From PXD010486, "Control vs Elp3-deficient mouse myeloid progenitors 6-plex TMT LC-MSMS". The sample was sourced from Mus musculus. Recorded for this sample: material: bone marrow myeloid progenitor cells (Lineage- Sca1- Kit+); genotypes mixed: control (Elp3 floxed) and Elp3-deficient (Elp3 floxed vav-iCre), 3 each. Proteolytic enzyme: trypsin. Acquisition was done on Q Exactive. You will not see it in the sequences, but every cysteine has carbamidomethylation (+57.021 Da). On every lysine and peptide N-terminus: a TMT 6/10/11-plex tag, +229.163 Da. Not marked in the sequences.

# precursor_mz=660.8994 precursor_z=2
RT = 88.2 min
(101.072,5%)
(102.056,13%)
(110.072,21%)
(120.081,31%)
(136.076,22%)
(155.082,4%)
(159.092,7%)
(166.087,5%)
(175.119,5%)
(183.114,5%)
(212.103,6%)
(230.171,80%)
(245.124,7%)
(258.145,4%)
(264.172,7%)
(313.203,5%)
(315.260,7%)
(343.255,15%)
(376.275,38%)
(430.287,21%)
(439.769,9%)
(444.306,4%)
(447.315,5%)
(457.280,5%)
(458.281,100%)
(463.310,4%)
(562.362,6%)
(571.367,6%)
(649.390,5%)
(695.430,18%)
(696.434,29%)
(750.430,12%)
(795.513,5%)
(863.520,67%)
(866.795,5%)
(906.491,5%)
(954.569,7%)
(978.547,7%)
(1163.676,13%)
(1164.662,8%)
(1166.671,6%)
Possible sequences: {"LN(+0.98)LTSWK": 0.99}
Mods: deamidation on N2
Molecular formula: C56[13C]8H103N11[15N]2O16
Calculated mass: 1319.7855 Da
Error: -0.9 ppm
Bond coverage: 6 of 6
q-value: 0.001
Protein: Myeloperoxidase (Mpo, P11247)
Position in protein: 710-716
Measured neutral mass: 1319.784 Da
Stretches of unproven order: none
Assigned peaks:
b2	458.281
tag ion	230.171
y5	863.520
y1	376.275
a2	430.287
b1	343.255
y4	750.430
a1	315.260
y6	978.547
imm(W)	159.092
b3	571.367
y2	562.362
y3	649.390